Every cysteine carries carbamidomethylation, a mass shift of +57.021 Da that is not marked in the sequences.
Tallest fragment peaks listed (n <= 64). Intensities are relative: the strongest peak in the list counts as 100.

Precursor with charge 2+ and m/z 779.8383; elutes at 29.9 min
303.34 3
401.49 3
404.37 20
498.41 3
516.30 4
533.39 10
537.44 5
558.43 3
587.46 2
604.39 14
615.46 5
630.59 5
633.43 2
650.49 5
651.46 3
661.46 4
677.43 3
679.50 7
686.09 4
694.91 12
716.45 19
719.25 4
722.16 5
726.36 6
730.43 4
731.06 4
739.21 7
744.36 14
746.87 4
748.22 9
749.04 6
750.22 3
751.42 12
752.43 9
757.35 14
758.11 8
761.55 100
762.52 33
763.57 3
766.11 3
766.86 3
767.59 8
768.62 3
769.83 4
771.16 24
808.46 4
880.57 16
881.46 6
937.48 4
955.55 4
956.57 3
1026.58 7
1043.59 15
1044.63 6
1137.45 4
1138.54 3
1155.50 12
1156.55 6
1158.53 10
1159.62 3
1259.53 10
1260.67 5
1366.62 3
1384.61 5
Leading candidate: VAETDYEM(ox)AETQR
Confidence: 99%
Other possibilities: n/a
Modifications: oxidation on M8
Molecular formula: C63H99N17O27S
Intensity explained: 43%
Bonds covered: 12 of 12
Species: Mus musculus
Stretches of unproven order: none
Peaks accounted for: y2 at 303.34, b4 at 401.49, y3 at 404.37, b5-H2O at 498.41, y4 at 533.39, y5-NH3 at 587.46, y5 at 604.39, y10 2+ at 630.59, b6-H2O at 661.46, b6 at 679.50, y11 2+ at 694.91, y12 2+ at 730.43, y6 at 751.42, precursor-H2O 2+ at 771.16, b7 at 808.46, y7 at 880.57, y7 13C at 881.46, b8-H2O at 937.48, b8 at 955.55, y8 at 1043.59, y8 13C at 1044.63, b10-H2O at 1137.45, b10-H2O 13C at 1138.54, b10 at 1155.50, b10 13C at 1156.55, y9 at 1158.53, y9 13C at 1159.62, y10 at 1259.53, y10 13C at 1260.67, b12-H2O at 1366.62, b12 at 1384.61

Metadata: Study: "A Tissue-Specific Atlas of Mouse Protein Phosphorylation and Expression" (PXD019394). The sample is from Mus musculus. Sample conditions: run type: fraction series; material: brain; extract: whole proteome, in-gel tryptic digest; fraction: 2. Proteolysis: trypsin. MS instrument: LTQ Orbitrap | fragmentation: CID. Fragment m/z values are accurate only to about 0.5.